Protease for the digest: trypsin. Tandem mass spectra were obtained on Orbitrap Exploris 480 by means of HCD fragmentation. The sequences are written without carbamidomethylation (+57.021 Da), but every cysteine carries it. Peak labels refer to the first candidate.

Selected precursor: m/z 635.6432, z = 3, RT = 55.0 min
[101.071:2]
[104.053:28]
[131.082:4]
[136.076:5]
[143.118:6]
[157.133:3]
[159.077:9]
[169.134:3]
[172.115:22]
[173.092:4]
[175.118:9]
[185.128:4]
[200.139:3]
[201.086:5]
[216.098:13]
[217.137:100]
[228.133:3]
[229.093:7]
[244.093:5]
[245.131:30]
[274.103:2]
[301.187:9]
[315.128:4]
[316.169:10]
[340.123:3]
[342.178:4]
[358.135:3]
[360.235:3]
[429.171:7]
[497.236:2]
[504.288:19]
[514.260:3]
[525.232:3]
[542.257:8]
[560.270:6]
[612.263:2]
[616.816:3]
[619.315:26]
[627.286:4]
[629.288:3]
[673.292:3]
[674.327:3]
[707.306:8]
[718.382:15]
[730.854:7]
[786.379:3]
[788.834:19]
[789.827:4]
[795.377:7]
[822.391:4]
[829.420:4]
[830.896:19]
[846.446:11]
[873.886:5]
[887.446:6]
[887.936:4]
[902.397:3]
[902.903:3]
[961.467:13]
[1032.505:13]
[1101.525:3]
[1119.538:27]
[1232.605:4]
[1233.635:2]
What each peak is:
- 175.118: y1 +R
- 360.235: y3 +GK
- 504.288: y5 +GS
- 619.315: y6 +D
- 718.382: y7 +V
- 846.446: y8 +Q
- 961.467: y9 +D
- 1032.505: y10 +A
- 1119.538: y11 +S
- 560.270: y11++
- 616.816: y12++ +L
- 730.854: y14++ +NN
- 795.377: y15++ +E
- 830.896: y16++ +A
- 887.446: y17++ +L
- 245.131: b2 +ML
- 316.169: b3 +A
- 673.292: b6 +ENN
- 786.379: b7 +L
- 829.420: y8-NH3
- 1101.525: y11-H2O
- 217.137: a2
- 131.082: internal-SA-CO
- 157.133: internal-LA-CO
- 159.077: internal-SA
- 173.092: internal-AE-CO
- 185.128: internal-LA
- 200.139: internal-NL-CO
- 201.086: internal-AE
- 216.098: internal-EN-CO
- 228.133: internal-NL
- 229.093: internal-NN
- 244.093: internal-EN
- 274.103: internal-SAD
- 315.128: internal-AEN
- 340.123: internal-ENN-H2O
- 342.178: internal-NNL
- 358.135: internal-ENN
- 429.171: internal-AENN
- 101.071: Imm-Q
- 104.053: Imm-M
Sequence: MLAENNLSADQVDGSGKR [99%]
Modifications: none
Calculated mass: 1903.9058 Da
Error: +1.0 ppm
Explained intensity: 78%
Neutral mass: 1903.908 Da
Order not shown by the fragments: G14-S15, G16-K17